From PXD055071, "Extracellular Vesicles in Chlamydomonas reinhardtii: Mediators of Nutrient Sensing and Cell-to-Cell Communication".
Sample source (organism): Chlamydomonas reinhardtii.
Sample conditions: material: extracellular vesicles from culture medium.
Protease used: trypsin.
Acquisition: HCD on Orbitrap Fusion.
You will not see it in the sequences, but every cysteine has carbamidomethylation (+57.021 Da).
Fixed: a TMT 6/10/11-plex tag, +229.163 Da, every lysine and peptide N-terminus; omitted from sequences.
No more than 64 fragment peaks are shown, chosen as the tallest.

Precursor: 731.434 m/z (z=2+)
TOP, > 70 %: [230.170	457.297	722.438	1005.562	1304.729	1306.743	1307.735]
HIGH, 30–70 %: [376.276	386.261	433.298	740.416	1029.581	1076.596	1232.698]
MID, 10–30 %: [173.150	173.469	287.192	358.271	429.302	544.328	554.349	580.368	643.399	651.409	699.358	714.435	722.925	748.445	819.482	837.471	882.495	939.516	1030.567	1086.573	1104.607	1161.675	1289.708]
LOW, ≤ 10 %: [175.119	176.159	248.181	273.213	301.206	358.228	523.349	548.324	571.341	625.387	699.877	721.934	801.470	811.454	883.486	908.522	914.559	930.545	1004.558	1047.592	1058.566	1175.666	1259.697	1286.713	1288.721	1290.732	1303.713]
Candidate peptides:
#1 GVAPADAAGFK	0.90
Formula: C61[13C]8H110N14[15N]2O18
Share of listed intensity explained: 52%
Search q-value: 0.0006
Observed mass: 1460.853 Da
Stretches of unproven order: none
Interpreted peaks: 230.17 (cleaved tag) | 287.19 (b1) | 358.27 (a2) | 376.28 (y1) | 386.26 (b2) | 429.30 (a3) | 457.30 (b3) | 523.35 (y2) | 554.35 (b4) | 580.37 (y3) | 625.39 (b5) | 651.41 (y4) | 722.44 (y5) | 722.93 (prec-NH3++) | 740.42 (b6) | 811.45 (b7) | 837.47 (y6) | 882.50 (b8) | 939.52 (b9) | 1005.56 (y8) | 1076.60 (y9) | 1086.57 (b10) | 1175.67 (y10)